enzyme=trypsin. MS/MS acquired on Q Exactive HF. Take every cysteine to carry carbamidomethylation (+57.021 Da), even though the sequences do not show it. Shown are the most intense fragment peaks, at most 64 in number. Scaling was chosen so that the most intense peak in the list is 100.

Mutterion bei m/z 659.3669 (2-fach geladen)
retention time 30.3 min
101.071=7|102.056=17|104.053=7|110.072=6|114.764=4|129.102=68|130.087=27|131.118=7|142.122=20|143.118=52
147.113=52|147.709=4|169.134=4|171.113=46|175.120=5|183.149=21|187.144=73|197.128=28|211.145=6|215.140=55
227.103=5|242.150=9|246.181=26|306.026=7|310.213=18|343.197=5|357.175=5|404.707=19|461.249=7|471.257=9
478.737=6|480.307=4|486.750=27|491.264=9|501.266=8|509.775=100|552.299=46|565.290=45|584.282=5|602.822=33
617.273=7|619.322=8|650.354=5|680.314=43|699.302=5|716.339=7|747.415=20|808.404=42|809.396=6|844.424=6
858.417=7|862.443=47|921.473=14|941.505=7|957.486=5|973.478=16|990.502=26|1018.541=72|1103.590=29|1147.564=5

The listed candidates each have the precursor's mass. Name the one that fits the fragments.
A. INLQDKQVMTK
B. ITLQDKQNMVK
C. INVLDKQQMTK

Option B. Matching the b and y ions to the spectrum gives 2 for A, 13 for B and 2 for C.

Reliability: 99%
Peak assignments:
| m/z | ion |
|---|---|
| 187.144 | a_2 |
| 129.102 | y_1-H2O |
| 215.140 | b_2 |
| 147.113 | y_1 |
| 862.443 | y_7 |
| 552.299 | y_9++ |
| 602.822 | y_10++ |
| 1103.590 | y_9 |
| 197.128 | b_2-H2O |
| 130.087 | y_1-NH3 |
| 486.750 | y_8-H2O++ |
| 246.181 | y_2 |
| 990.502 | y_8 |
| 747.415 | y_6 |
| 310.213 | b_3-H2O |
| 973.478 | y_8-NH3 |
| 491.264 | y_4 |
| 471.257 | b_8++ |
| 242.150 | internal-LQ |
| 619.322 | y_5 |
| 941.505 | b_8 |
| 101.071 | Imm-Q |
| 104.053 | Imm-M |
| 844.424 | y_7-H2O |
| 650.354 | precursor-H2O++ |
| 343.197 | internal-TLQ |
| 357.175 | internal-LQD |